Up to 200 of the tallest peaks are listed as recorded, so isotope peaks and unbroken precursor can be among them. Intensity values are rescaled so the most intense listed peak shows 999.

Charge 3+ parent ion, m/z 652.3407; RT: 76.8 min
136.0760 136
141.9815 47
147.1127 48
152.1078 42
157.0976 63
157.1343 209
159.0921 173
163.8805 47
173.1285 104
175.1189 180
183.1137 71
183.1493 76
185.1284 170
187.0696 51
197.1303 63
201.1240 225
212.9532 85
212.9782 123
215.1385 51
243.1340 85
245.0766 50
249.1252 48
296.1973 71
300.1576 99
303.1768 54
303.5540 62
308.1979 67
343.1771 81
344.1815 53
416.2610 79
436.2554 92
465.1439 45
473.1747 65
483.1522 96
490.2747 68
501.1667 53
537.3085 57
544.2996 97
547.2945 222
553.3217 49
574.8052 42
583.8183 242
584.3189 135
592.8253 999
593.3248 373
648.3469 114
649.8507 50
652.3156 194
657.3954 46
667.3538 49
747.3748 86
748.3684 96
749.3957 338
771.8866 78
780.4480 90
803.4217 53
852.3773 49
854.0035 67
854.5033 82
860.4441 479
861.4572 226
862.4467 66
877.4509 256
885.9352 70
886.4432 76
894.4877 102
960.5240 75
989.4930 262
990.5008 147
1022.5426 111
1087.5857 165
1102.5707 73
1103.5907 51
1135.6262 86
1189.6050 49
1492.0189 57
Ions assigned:
y1: 175.1189
y2: 303.1768
y3: 416.2610
y4: 553.3217
y5: 667.3538
y6: 780.4480
y7: 894.4877
y8: 1022.5426
y9: 1135.6262
y10(2+): 649.8507
y12(2+): 771.8866
y14(2+): 885.9352
b2: 185.1284
b3: 300.1576
y7-17: 877.4509
a2: 157.1343
immonium Y: 136.0760
y14(2+)+i: 886.4432
Sequence: LADLDEYLQNLNHIQR
Assignment confidence: confident
Other contenders: none
Formula: C85H135N25O28
Precursor mass error: +4.8 ppm
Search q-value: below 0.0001
From protein: Cytoplasmic dynein 2 heavy chain 1 (DYNC2H1, A0AAA9TWT4)

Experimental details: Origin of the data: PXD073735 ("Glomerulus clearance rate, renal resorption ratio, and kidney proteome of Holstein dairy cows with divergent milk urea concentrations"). Sampled organism(s): Bos taurus. Sample details: strain: German Holstein; material: kidney cortex and medulla; medium: total mixed ration, 15% crude protein. The protein sample was treated with trypsin for digestion. The mass spectrometer was Q Exactive HF.